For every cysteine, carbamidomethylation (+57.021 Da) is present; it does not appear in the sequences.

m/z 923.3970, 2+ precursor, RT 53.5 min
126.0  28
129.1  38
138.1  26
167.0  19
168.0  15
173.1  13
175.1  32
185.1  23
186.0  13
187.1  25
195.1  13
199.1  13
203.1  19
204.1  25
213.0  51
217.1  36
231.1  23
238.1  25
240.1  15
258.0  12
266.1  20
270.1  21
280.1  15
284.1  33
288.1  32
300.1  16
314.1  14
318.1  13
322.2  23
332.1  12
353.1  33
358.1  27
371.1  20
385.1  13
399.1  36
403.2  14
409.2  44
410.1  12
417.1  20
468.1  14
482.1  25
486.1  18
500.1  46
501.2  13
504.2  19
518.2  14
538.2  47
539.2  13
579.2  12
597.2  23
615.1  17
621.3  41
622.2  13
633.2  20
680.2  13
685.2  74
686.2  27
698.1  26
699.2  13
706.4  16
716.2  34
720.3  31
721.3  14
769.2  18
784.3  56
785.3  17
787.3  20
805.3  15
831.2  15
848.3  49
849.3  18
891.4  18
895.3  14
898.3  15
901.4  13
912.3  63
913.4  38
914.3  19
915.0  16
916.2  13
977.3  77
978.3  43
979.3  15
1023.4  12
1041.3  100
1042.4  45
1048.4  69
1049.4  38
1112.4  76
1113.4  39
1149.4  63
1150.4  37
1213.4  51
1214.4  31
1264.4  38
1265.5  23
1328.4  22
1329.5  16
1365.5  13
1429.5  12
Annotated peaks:
175.1 y1
322.2 y2
409.2 y3
538.2 y4
685.2 y5
784.3 y6
912.3 y7
1041.3 y8
1112.4 y9
1213.4 y10
1328.4 y11
1429.5 y12
231.1 b2
417.1 b4
518.2 b5
633.2 b6
805.3 b8
895.3 y7-NH3
1023.4 y8-H2O
213.0 b2-H2O
284.1 b3-H2O
399.1 b4-H2O
500.1 b5-H2O
615.1 b6-H2O
716.2 b7-H2O
787.3 b8-H2O
410.1 y3 13C
501.2 b5-H2O 13C
539.2 y4 13C
686.2 y5 13C
785.3 y6 13C
913.4 y7 13C
1042.4 y8 13C
1113.4 y9 13C
1214.4 y10 13C
1329.5 y11 13C
Possible identities:
1. ETADTDTAEQVM[+15.9949]ESFR (near certain)
Modified residues: oxidation on M12
Molecular formula: C74H116N20O33S
Monoisotopic mass: 1844.7734 Da
Mass error: +3.3 ppm
Backbone bonds with an ion: 13 of 15
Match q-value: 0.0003
Protein: Uncharacterized protein (A0A913WUE9)
Residues: 808-823
Taxon: Exaiptasia diaphana
Precursor neutral mass: 1844.779 Da
Order not shown by the fragments: E1-T2, A3-D4

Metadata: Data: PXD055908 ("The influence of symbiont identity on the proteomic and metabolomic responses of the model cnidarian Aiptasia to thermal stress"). Sample origin: Exaiptasia diaphana. Sample conditions: material: host tissue fraction (symbionts removed). Protein digestion was performed with trypsin. Measured on Orbitrap Fusion Lumos (HCD). Fragment m/z values are accurate only to about 0.5.